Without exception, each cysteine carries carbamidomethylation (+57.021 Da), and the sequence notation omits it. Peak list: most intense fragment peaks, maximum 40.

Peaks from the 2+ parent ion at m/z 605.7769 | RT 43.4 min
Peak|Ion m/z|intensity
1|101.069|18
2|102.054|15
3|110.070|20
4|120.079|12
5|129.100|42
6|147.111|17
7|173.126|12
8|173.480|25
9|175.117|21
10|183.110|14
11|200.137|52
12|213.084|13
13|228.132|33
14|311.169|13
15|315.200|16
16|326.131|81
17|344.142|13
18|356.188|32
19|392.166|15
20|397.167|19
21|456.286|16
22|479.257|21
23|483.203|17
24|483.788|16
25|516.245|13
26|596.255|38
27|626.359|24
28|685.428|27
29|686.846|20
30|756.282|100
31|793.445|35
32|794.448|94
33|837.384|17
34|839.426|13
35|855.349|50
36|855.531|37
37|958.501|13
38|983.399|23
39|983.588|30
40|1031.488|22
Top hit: LNQVCGFGCR (confident)
Mods: only the fixed ones; Theoretical neutral mass: 1209.5383 Da; Precursor mass error: +0.8 ppm; Cleavages seen: 6 of 9; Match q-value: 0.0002; Protein: protein O-GlcNAcase (ROHU_036697, A0A498MT67); Measured neutral mass: 1209.539 Da; Residues the ladder does not order: L1-N2, G6-F7, G8-C9
Fragment assignments:
- 175.117: y1
- 392.166: y3
- 596.255: y5
- 756.282: y6
- 855.349: y7
- 983.399: y8
- 228.132: b2
- 356.188: b3
- 200.137: a2
- 101.069: Imm-Q
- 120.079: Imm-F

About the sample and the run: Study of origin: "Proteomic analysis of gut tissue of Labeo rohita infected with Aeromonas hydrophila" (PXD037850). The sample comes from Labeo rohita. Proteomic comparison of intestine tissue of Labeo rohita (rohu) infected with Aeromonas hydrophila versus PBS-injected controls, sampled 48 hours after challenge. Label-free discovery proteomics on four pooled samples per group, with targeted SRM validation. Conditions of this sample: material: intestine tissue; treatment: vehicle (PBS injection); time: 48 hours post infection. The proteins underwent trypsin digestion. MS instrument: Orbitrap Fusion | fragmentation: HCD.